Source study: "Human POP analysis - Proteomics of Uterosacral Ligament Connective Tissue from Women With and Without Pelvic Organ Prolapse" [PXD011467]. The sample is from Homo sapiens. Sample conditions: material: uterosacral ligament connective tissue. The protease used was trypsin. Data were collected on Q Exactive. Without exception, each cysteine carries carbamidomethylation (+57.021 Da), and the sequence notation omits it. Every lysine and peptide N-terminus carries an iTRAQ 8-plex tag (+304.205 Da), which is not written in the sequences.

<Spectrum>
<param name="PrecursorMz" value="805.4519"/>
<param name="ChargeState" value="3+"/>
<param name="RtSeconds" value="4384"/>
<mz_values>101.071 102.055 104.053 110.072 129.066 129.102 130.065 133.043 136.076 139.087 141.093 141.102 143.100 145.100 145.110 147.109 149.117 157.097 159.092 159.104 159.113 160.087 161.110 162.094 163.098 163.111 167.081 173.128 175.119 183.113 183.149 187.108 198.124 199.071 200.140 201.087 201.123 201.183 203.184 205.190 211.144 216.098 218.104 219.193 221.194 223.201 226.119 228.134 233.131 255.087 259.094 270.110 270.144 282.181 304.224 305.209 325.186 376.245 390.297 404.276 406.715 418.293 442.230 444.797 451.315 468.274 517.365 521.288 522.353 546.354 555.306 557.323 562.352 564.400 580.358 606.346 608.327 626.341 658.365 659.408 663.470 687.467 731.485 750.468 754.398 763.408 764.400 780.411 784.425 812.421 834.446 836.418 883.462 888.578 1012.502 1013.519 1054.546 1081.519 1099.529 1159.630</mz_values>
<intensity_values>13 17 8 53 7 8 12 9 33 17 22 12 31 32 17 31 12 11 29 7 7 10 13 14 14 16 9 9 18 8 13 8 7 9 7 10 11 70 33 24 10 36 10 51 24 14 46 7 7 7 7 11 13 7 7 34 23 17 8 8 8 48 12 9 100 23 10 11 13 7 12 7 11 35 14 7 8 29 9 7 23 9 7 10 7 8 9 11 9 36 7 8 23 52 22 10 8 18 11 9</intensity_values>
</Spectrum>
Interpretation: YSAWAESVTNLPQVIK
Match confidence: almost certain
Alternatives: n/a
Modified residues: only the fixed ones
Monoisotopic mass: 2413.3467 Da
Precursor mass error: -5.3 ppm
Intensity explained: 33%
Backbone bonds with an ion: 11 of 15
Protein: Complement component C7 (C7, P10643)
Species: Homo sapiens
Observed mass: 2413.334 Da
Order not shown by the fragments: V8-L11, P12-Q13
Annotation:
- immonium Q, 101.071
- immonium E, 102.055
- immonium Y, 136.076
- immonium W, 159.092
- intact tag, 305.209
- int NLP, 325.186
- y5++, 444.797
- y1+, 451.315
- b1+, 468.274
- b2+, 555.306
- y2+, 564.400
- b3-H2O+, 608.327
- b3+, 626.341
- y3+, 663.470
- a4+, 784.425
- b4+, 812.421
- b5+, 883.462
- y5+, 888.578
- b6+, 1012.502
- b7-H2O+, 1081.519
- b7+, 1099.529